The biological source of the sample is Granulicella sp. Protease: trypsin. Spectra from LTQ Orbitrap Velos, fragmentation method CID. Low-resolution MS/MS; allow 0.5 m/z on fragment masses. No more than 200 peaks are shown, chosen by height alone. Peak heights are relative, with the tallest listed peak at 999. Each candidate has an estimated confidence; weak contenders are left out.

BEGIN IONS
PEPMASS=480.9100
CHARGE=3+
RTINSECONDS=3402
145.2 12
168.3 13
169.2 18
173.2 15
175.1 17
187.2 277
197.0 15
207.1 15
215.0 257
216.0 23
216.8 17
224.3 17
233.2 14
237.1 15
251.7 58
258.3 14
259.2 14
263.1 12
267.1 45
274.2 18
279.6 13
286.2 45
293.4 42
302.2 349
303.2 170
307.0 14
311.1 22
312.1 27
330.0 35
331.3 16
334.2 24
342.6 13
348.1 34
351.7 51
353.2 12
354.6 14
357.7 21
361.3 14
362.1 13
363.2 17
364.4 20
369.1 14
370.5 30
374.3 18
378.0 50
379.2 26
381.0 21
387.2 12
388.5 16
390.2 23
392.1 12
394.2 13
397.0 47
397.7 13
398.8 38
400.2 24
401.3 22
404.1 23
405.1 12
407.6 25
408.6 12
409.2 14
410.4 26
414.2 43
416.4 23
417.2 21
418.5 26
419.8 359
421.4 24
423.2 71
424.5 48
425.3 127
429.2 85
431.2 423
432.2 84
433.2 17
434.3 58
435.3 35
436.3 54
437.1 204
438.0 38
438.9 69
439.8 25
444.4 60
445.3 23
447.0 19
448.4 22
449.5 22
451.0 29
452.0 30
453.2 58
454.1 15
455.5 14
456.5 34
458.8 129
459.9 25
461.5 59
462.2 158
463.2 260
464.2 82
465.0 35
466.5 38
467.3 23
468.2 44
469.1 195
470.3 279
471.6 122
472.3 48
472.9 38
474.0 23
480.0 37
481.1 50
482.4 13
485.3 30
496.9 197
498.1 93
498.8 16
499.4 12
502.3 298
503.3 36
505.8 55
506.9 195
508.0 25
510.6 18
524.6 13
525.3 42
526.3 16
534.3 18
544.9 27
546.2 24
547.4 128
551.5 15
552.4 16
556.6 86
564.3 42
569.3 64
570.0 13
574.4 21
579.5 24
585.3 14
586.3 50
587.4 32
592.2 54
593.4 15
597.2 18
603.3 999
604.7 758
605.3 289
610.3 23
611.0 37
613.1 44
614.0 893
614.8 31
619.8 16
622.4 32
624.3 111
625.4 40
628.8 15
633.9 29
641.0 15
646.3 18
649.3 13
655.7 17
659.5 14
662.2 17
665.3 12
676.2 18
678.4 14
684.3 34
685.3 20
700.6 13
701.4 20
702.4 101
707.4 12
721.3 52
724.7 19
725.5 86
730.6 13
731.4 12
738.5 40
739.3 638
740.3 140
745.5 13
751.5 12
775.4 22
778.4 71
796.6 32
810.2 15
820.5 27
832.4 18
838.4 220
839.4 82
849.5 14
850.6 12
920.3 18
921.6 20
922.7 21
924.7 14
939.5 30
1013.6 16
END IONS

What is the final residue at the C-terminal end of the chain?
That is arginine (R).

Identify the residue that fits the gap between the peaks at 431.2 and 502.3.
A difference of 71.1 is observed; it matches alanine (A), residue mass 71.0.

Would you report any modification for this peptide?
Modifications to report: none.

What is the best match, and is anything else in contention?
DVDVYFVTAQQR
P(correct): 99%

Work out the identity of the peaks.
a_2 at 187.2 | b_2 at 215.0 | a_3 or y_5++ at 302.2 | y_2 at 303.2 | b_3-H2O at 312.1 | b_7++ at 419.8 | y_7++ at 425.3 | b_4 at 429.2 | y_3 at 431.2 | y_3 13C at 432.2 | b_8++ at 470.3 | b_9-H2O++ at 496.9 | y_4 at 502.3 | y_4 13C at 503.3 | y_8++ at 506.9 | y_9-H2O++ at 547.4 | y_9++ at 556.6 | b_5 at 592.2 | y_5 at 603.3 | y_10++ at 614.0 | y_6 at 702.4 | b_6 at 739.3 | b_6 13C at 740.3 | b_7 at 838.4 | b_7 13C at 839.4 | b_8 at 939.5